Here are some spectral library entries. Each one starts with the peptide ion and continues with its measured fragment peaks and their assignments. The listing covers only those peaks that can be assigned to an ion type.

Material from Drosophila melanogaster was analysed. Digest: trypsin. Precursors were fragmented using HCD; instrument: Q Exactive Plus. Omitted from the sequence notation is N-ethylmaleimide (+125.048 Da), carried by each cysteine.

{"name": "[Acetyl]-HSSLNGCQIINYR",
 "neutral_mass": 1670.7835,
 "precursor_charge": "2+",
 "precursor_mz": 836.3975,
 "peakList": {"1492.721": [2732, "y12"], "1405.688": [3467, "y11"], "1318.660": [1093, "y10"], "1205.571": [2211, "y9"], "1091.527": [1895, "y8"], "1034.513": [450, "y7"], "827.393": [9999, "precursor-H2O^2"], "581.268": [602, "b5"], "565.308": [632, "y4"], "504.281": [466, "internal-IINY"], "467.224": [507, "b4"], "452.225": [1020, "y3"], "449.214": [539, "b4-H2O"], "354.140": [583, "b3"], "341.218": [1078, "internal-IIN"], "336.130": [515, "b3-H2O"], "267.109": [2023, "b2"], "249.098": [1961, "b2-H2O"], "228.134": [1367, "internal-LN"], "200.140": [1896, "internal-LN-CO"], "180.077": [947, "b1"], "175.119": [2281, "y1"], "152.082": [4392, "a1"], "136.076": [1117, "imm(Y)"]}}
P(correct): 0.85